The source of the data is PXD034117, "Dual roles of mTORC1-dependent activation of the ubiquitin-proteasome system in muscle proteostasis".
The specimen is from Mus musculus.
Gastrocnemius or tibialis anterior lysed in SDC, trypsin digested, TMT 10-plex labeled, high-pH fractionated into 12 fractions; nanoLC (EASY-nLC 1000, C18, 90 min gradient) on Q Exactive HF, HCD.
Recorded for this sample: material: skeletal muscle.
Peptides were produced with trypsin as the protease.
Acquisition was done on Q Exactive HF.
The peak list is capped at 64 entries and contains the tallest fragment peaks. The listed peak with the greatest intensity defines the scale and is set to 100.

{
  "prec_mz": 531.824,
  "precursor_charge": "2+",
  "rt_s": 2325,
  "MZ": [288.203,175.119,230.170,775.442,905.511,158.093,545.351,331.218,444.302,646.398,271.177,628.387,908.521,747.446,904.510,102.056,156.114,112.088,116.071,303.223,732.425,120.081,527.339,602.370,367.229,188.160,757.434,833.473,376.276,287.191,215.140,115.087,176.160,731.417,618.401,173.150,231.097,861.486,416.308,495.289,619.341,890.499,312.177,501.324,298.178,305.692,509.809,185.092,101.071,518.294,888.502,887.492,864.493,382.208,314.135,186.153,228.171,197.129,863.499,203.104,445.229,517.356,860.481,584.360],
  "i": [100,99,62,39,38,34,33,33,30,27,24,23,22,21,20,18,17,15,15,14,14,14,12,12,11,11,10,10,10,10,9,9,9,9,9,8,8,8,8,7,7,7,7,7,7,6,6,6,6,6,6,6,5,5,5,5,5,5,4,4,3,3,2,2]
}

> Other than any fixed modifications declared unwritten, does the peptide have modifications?
Yes, report a TMT 6/10/11-plex tag on the N-terminus.

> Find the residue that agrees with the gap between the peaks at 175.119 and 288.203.
Subtraction gives 113.084, which matches the residue mass of leucine or isoleucine (L/I) (113.084).

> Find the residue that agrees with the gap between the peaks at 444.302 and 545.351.
The interval measures 101.049 and matches threonine (T), residue mass 101.048.

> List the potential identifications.
[+229.1629]-TLTTELR, very high

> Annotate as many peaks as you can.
[(175.119, "y1"), (288.203, "y2"), (518.294, "y4"), (619.341, "y5"), (732.425, "y6"), (331.218, "b1"), (444.302, "b2"), (545.351, "b3"), (646.398, "b4"), (775.442, "b5"), (158.093, "y1-NH3"), (271.177, "y2-NH3"), (527.339, "b3-H2O"), (628.387, "b4-H2O"), (757.434, "b5-H2O"), (303.223, "a1"), (416.308, "a2"), (517.356, "a3"), (618.401, "a4"), (747.446, "a5"), (185.092, "internal TT-H2O"), (197.129, "internal LT-H2O"), (203.104, "internal TT"), (215.140, "internal LT"), (231.097, "internal TE"), (445.229, "internal LTTE"), (102.056, "immonium E"), (112.088, "immonium R-NH3"), (230.170, "cleaved tag")]

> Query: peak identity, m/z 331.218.
You are looking at b1 at m/z 331.218, which corresponds to the first residue (T), charge 1+.